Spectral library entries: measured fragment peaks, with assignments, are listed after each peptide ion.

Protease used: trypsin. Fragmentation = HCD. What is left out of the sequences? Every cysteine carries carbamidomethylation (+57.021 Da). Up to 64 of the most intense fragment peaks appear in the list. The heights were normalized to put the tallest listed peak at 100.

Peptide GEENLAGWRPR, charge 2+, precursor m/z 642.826
#1 pic 725.39 intensité 100 y6-NH3
#2 pic 213.34 intensité 99
#3 pic 654.35 intensité 95 y5-NH3
#4 pic 549.80 intensité 80 y9(2+)
#5 pic 129.10 intensité 60
#6 pic 272.17 intensité 59 y2
#7 pic 187.07 intensité 56 b2
#8 pic 175.12 intensité 52 y1
#9 pic 485.27 intensité 50 y8(2+)
#10 pic 742.41 intensité 45 y6
#11 pic 110.07 intensité 36
#12 pic 159.08 intensité 35 a2
#13 pic 244.09 intensité 34 internal-EN
#14 pic 803.43 intensité 32
#15 pic 120.08 intensité 32
#16 pic 400.15 intensité 30
#17 pic 147.11 intensité 30
#18 pic 294.18 intensité 30
#19 pic 867.43 intensité 30
#20 pic 671.37 intensité 29 y5
#21 pic 838.47 intensité 28 y7-NH3
#22 pic 213.33 intensité 27
#23 pic 634.82 intensité 25 parent-NH3(2+)+i
#24 pic 952.52 intensité 24 y8-NH3
#25 pic 1128.54 intensité 23
#26 pic 141.07 intensité 22
#27 pic 136.08 intensité 22
#28 pic 316.11 intensité 22 b3
#29 pic 510.26 intensité 21
#30 pic 130.09 intensité 20
#31 pic 411.25 intensité 20 y3-NH3
#32 pic 634.32 intensité 19 parent-NH3(2+)
#33 pic 428.25 intensité 18 y7(2+)
#34 pic 625.31 intensité 18
#35 pic 902.43 intensité 18
#36 pic 543.24 intensité 18 b5
#37 pic 186.12 intensité 16
#38 pic 171.15 intensité 15
#39 pic 498.22 intensité 15
#40 pic 228.13 intensité 15 internal-NL
#41 pic 285.16 intensité 15
#42 pic 171.08 intensité 14
#43 pic 384.22 intensité 14
#44 pic 1014.48 intensité 14
#45 pic 434.22 intensité 14
#46 pic 957.49 intensité 14
#47 pic 267.11 intensité 13
#48 pic 526.21 intensité 13 b5-NH3
#49 pic 623.34 intensité 13
#50 pic 303.66 intensité 13
#51 pic 855.50 intensité 13 y7
#52 pic 831.39 intensité 13
#53 pic 272.12 intensité 13
#54 pic 226.08 intensité 12 internal-EN-H2O
#55 pic 197.13 intensité 11
#56 pic 597.33 intensité 11 y4-NH3
#57 pic 633.83 intensité 10
#58 pic 371.71 intensité 8 y6(2+)
#59 pic 200.14 intensité 8 internal-NL-CO
#60 pic 219.11 intensité 8
#61 pic 255.15 intensité 8 y2-NH3
#62 pic 540.79 intensité 8 y9-H2O(2+)
#63 pic 301.13 intensité 8
#64 pic 1013.48 intensité 8 b9
Reliability: near certain